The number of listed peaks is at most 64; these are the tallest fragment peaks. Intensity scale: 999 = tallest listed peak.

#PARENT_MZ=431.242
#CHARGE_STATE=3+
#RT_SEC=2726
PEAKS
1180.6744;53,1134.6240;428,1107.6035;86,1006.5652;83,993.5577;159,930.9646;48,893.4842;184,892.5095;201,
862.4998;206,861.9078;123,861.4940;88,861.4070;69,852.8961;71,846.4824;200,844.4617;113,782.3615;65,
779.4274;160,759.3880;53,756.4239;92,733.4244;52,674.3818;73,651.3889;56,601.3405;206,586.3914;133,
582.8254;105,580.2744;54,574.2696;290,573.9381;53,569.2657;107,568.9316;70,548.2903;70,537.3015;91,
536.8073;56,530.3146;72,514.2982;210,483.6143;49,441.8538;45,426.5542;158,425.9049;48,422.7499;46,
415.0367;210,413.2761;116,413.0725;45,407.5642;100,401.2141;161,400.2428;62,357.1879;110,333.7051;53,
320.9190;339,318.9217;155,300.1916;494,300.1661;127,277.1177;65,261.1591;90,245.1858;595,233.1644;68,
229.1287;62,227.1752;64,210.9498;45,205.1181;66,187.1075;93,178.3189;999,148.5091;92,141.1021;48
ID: APNTLEIHLQR 99%
Modifications: none; Elemental formula: C56H94N18O17; Calculated monoisotopic mass: 1290.7044 Da; Matched intensity: 26%; Cleavages seen: 10 of 10; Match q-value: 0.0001; Residues the ladder does not order: none
Peak identities: 141.1021 -> a2+, 300.1661 -> c3+, 333.7051 -> y5++, 400.2428 -> z3+, 401.2141 -> c4+, 407.5642 -> y10+++, 514.2982 -> c5+, 537.3015 -> z4+, 651.3889 -> z5+H+, 756.4239 -> c7+, 779.4274 -> z6+, 892.5095 -> z7+, 893.4842 -> c8+, 993.5577 -> z8+, 1006.5652 -> c9+, 1107.6035 -> z9+, 1134.6240 -> c10+

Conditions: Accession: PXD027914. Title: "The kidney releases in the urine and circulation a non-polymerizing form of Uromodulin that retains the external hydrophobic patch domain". Experimental condition: organism: Homo sapiens; method: Orbitrap Fusion Lumos, trypsin digest, EThcD. The digestion used trypsin. Fragmentation technique: EThcD.